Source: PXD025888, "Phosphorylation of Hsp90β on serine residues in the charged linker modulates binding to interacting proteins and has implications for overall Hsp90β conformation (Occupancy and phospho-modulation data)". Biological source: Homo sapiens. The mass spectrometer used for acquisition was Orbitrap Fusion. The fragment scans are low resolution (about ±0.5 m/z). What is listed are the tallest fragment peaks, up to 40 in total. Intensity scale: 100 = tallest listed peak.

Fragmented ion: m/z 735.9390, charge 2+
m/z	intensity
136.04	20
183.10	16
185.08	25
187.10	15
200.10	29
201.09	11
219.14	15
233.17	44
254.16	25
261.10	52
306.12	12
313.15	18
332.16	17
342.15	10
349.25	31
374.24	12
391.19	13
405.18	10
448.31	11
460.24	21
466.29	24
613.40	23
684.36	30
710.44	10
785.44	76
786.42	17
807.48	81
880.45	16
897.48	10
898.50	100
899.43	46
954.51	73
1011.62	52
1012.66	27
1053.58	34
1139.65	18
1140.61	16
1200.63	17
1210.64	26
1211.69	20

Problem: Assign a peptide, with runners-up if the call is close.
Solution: FLAQILTAFPALR(+10.01)
Confidence in the match: very high

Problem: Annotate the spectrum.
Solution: y8 (898.50), y7 (785.44), b2 (261.10), y9 (1011.62), y8 isotope (899.43), a2 (233.17), y6 (684.36), y9 isotope (1012.66), y11 (1210.64), y1 (185.08), y4 (466.29), y5 (613.40), b4 (460.24), y11 isotope (1211.69), y10 (1139.65), y7 isotope (786.42), b3 (332.16), y8-H2O (880.45), y10 isotope (1140.61), y4-H2O (448.31)

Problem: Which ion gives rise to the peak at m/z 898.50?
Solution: m/z: 898.50 | Ion: y8 | Description: the last 8 residues (LTAFPALR), charge 1+

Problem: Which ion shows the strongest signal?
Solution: What appears at m/z 898.50 is y8, namely the last 8 residues (LTAFPALR), charge 1+.

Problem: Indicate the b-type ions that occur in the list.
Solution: b2, b3 and b4.

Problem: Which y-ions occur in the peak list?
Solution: y1, y4, y5, y6, y7, y8, y9, y10 and y11.